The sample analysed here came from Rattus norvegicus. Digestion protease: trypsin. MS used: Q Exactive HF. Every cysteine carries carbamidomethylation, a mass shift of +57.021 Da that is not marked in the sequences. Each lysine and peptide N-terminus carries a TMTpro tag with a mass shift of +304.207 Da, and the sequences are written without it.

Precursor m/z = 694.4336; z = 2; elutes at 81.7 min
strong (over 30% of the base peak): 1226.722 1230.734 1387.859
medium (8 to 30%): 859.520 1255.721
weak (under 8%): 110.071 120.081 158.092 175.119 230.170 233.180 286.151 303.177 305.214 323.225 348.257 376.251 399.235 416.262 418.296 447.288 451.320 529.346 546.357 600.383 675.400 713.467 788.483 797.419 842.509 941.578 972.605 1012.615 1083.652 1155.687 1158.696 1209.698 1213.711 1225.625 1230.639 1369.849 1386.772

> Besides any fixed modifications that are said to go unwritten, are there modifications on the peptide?
No modifications to list.

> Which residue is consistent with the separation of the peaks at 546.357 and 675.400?
They sit 129.043 apart, and that matches glutamate (E) (residue mass 129.043).

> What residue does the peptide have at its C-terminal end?
Arginine, symbol R.

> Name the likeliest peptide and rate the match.
- AAVELALLGAR - 99%

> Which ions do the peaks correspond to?
158.092 -> y1-NH3+, 175.119 -> y1+, 286.151 -> y3-NH3+, 303.177 -> y3+, 305.214 -> cleaved tag, 348.257 -> a1+, 376.251 -> b1+, 399.235 -> y4-NH3+, 416.262 -> y4+, 447.288 -> b2+, 529.346 -> y5+, 546.357 -> b3+, 600.383 -> y6+, 675.400 -> b4+, 713.467 -> y7+, 788.483 -> b5+, 842.509 -> y8+, 859.520 -> b6+, 941.578 -> y9+, 972.605 -> b7+, 1012.615 -> y10+, 1387.859 -> precursor+